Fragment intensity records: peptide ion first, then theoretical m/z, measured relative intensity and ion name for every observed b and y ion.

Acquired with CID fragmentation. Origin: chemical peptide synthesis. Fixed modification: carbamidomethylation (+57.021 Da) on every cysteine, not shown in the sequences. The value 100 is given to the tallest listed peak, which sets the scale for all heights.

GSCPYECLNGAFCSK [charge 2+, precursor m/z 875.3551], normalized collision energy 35
305.091|5 [b3]
392.176|4 [y7²⁺]
394.175|12 [y3]
402.144|1 [b4]
541.244|27 [y4]
565.208|5 [b5]
593.255|2 [y10²⁺]
612.281|11 [y5]
669.302|46 [y6]
674.787|12 [y11²⁺]
694.250|17 [b6]
783.345|45 [y7]
803.328|100 [y13²⁺]
846.844|27 [y14²⁺]
854.281|11 [b7]
896.429|25 [y8]
967.365|12 [b8]
1056.460|58 [y9]
1081.408|12 [b9]
1138.429|7 [b10]
1185.503|32 [y10]
1209.466|15 [b11]
1348.566|8 [y11]
1356.535|12 [b12]
1445.619|71 [y12]
1516.565|6 [b13]
1603.597|4 [b14]
1605.649|1 [y13]

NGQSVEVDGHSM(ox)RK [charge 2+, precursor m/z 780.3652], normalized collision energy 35
300.130|6 [b3]
303.214|5 [y2]
387.162|4 [b4]
450.249|7 [y3]
473.232|8 [y8²⁺]
486.231|3 [b5]
512.228|3 [b10²⁺]
537.281|11 [y4]
537.753|11 [y9²⁺]
587.288|4 [y10²⁺]
615.273|9 [b6]
629.262|7 [b12²⁺]
630.804|12 [y11²⁺]
674.340|7 [y5]
707.312|51 [b13²⁺]
714.342|17 [b7]
723.344|25 [y13²⁺]
731.362|100 [y6]
829.369|28 [b8]
846.389|17 [y7]
886.390|13 [b9]
945.457|19 [y8]
1023.449|11 [b10]
1074.500|24 [y9]
1110.481|5 [b11]
1173.568|7 [y10]
1257.516|11 [b12]
1260.600|5 [y11]
1388.659|1 [y12]
1413.618|9 [b13]

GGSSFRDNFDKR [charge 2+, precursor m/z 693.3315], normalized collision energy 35
202.082|1 [b3]
289.114|1 [b4]
303.214|47 [y2]
411.180|1 [b8²⁺]
418.241|1 [y3]
436.183|1 [b5]
475.744|1 [y7²⁺]
542.228|1 [b10²⁺]
549.278|1 [y8²⁺]
565.309|1 [y4]
592.284|2 [b6]
606.276|1 [b11²⁺]
636.310|1 [y10²⁺]
679.352|8 [y5]
707.311|8 [b7]
794.379|2 [y6]
821.354|1 [b8]
950.480|1 [y7]
968.422|1 [b9]
1083.449|100 [b10]
1097.549|1 [y8]
1184.581|1 [y9]
1211.544|11 [b11]

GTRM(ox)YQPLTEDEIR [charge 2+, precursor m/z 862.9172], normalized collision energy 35
288.203|71 [y2]
315.178|14 [b3]
417.246|100 [y3]
438.227|1 [y7²⁺]
462.213|2 [b4]
482.239|2 [b8²⁺]
532.273|45 [y4]
550.783|2 [y9²⁺]
597.285|7 [b10²⁺]
625.276|6 [b5]
632.314|1 [y10²⁺]
654.798|4 [b11²⁺]
661.315|13 [y5]
719.319|5 [b12²⁺]
753.335|43 [b6]
762.363|18 [y6]
783.883|15 [y12²⁺]
834.406|15 [y13²⁺]
850.388|6 [b7]
875.447|5 [y7]
963.472|13 [b8]
972.500|98 [y8]
1064.519|7 [b9]
1100.558|15 [y9]
1193.562|33 [b10]
1263.622|18 [y10]
1308.589|76 [b11]
1410.657|12 [y11]
1437.631|75 [b12]
1550.716|21 [b13]

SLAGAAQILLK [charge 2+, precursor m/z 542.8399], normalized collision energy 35
201.123|22 [b2]
260.197|26 [y2]
272.160|14 [b3]
329.182|4 [b4]
343.234|1 [y6²⁺]
373.281|11 [y3]
378.753|1 [y7²⁺]
400.219|18 [b5]
407.263|1 [y8²⁺]
442.782|60 [y9²⁺]
471.256|7 [b6]
486.365|11 [y4]
499.324|2 [y10²⁺]
599.315|6 [b7]
614.424|19 [y5]
685.461|52 [y6]
712.399|8 [b8]
756.498|13 [y7]
813.519|53 [y8]
825.483|35 [b9]
884.556|100 [y9]
938.567|22 [b10]
997.640|1 [y10]

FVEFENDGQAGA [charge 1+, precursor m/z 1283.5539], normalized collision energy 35
376.187|1 [b3]
403.194|1 [y5]
518.221|1 [y6]
523.255|3 [b4]
632.263|11 [y7]
652.298|5 [b5]
761.306|6 [y8]
766.341|7 [b6]
881.368|25 [b7]
908.374|15 [y9]
938.389|7 [b8]
1037.417|10 [y10]
1066.448|51 [b9]
1136.485|1 [y11]
1137.485|100 [b10]
1194.506|27 [b11]

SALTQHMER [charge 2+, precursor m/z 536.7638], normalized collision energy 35
159.076|2 [b2]
175.119|7 [y1]
272.160|10 [b3]
286.634|4 [y4²⁺]
304.162|10 [y2]
350.663|2 [y5²⁺]
373.208|10 [b4]
385.187|1 [b7²⁺]
401.187|34 [y6²⁺]
435.202|28 [y3]
449.708|6 [b8²⁺]
457.729|100 [y7²⁺]
493.248|15 [y8²⁺]
501.267|5 [b5]
572.261|60 [y4]
638.326|12 [b6]
700.320|46 [y5]
769.366|9 [b7]
801.367|69 [y6]
898.409|15 [b8]
914.451|14 [y7]
985.488|1 [y8]

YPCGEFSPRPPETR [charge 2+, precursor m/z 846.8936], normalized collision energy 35
261.123|1 [b2]
276.167|50 [y2]
405.209|1 [y3]
421.154|7 [b3]
426.738|3 [y7²⁺]
470.254|2 [y8²⁺]
478.175|1 [b4]
502.262|3 [y4]
543.788|22 [y9²⁺]
547.740|1 [b9²⁺]
596.266|1 [b10²⁺]
599.315|83 [y5]
607.218|9 [b5]
608.309|4 [y10²⁺]
636.820|20 [y11²⁺]
709.314|7 [b12²⁺]
716.836|46 [y12²⁺]
754.286|9 [b6]
755.416|5 [y6]
759.838|4 [b13²⁺]
765.362|18 [y13²⁺]
852.469|2 [y7]
938.371|1 [b8]
939.501|5 [y8]
1086.569|12 [y9]
1094.472|61 [b9]
1191.525|1 [b10]
1272.633|3 [y11]
1288.578|1 [b11]
1417.620|100 [b12]
1432.664|1 [y12]
1518.668|10 [b13]
1529.717|1 [y13]

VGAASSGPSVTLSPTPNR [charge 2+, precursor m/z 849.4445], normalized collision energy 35
289.162|1 [y2]
299.171|3 [b4]
386.203|19 [b5]
386.215|19 [y3]
473.235|2 [b6]
487.262|2 [y4]
492.777|1 [y9²⁺]
530.257|6 [b7]
536.293|3 [y10²⁺]
584.315|81 [y5]
613.330|2 [y12²⁺]
627.310|1 [b8]
656.846|1 [y13²⁺]
671.347|100 [y6]
700.362|6 [y14²⁺]
714.342|3 [b9]
735.881|6 [y15²⁺]
771.400|6 [y16²⁺]
784.431|25 [y7]
799.910|5 [y17²⁺]
813.410|27 [b10]
885.479|96 [y8]
914.458|5 [b11]
984.547|9 [y9]
1027.542|27 [b12]
1071.579|3 [y10]
1114.574|20 [b13]
1168.632|63 [y11]
1211.627|1 [b14]
1225.654|47 [y12]
1312.674|44 [b15]
1312.686|44 [y13]
1399.718|17 [y14]
1409.727|1 [b16]
1470.755|1 [y15]
1523.770|2 [b17]